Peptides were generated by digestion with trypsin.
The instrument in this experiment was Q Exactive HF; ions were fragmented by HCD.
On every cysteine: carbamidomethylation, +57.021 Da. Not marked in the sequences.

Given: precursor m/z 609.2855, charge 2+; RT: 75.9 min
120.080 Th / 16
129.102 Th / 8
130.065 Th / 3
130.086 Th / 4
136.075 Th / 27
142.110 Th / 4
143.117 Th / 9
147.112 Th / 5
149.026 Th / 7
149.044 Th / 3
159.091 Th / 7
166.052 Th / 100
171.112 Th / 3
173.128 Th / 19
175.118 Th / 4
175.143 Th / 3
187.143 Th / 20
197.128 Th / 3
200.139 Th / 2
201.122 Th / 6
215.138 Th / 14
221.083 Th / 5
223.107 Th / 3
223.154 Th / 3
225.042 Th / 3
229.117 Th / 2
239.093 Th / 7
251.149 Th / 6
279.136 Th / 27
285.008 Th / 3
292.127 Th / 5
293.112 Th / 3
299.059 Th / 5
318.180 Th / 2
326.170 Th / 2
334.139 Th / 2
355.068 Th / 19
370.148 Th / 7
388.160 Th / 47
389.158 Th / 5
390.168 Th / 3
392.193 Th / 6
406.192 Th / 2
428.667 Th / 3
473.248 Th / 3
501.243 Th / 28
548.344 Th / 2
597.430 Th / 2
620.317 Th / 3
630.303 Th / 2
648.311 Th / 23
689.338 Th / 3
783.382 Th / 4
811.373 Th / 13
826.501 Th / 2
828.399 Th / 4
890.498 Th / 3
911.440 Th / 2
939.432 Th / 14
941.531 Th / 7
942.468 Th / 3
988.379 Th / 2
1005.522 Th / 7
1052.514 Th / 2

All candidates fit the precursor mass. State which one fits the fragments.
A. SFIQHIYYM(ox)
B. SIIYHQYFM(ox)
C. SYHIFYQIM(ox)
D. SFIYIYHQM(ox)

Candidate C, SYHIFYQIM(ox). A count of matched b and y ions gives 2 for A, 3 for B, 9 for C and 2 for D.

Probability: 99%
Peak annotations: {"120.080": "F immonium", "136.075": "Y immonium", "166.052": "y1+", "215.138": "y2-CH4SO+", "223.107": "a2+", "223.154": "int HI-CO", "251.149": "int HI", "279.136": "y2+", "292.127": "int YQ", "370.148": "b3-H2O+", "388.160": "b3+", "390.168": "y3-NH3+", "406.192": "b6++", "473.248": "a4+", "501.243": "b4+", "620.317": "a5+", "630.303": "b5-H2O+", "648.311": "b5+", "783.382": "a6+", "811.373": "b6+", "911.440": "a7+", "939.432": "b7+", "1052.514": "b8+"}